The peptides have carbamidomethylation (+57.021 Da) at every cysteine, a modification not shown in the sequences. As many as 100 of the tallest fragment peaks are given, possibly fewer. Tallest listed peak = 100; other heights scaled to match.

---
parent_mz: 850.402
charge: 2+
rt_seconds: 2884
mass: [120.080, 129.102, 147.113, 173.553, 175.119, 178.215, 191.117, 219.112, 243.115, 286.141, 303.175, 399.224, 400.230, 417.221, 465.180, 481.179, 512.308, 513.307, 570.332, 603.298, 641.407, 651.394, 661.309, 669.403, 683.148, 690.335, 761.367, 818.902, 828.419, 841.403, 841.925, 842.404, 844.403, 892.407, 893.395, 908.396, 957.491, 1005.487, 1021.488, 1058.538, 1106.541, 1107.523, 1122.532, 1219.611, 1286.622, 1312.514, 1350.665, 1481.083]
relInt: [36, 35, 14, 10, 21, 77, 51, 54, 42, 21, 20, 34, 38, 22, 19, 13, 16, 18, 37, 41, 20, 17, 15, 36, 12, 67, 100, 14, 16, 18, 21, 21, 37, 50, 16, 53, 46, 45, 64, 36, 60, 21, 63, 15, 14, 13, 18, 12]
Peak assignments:
- y1, 175.12
- y2, 303.18
- y3, 417.22
- y4, 603.30
- y5, 690.34
- y6, 761.37
- y7, 908.40
- y8, 1021.49
- y9, 1122.53
- b2, 219.11
- b4, 465.18
- y7-CH4SO, 844.40
- y8-CH4SO, 957.49
- y9-CH4SO, 1058.54
- a2, 191.12
- prec-H2O²⁺, 841.40
- F immonium, 120.08
Putative peptide: AFMDLTLM[+15.9949]ASWNQR (moderate); or AFM[+15.9949]DLTLMASWNQR (very low)
These differ only in where the modification sits.
Measured neutral mass: 1698.789 Da

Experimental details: Acquisition details: instrument Orbitrap Fusion ETD, fragmentation HCD. Source: synthetic peptides.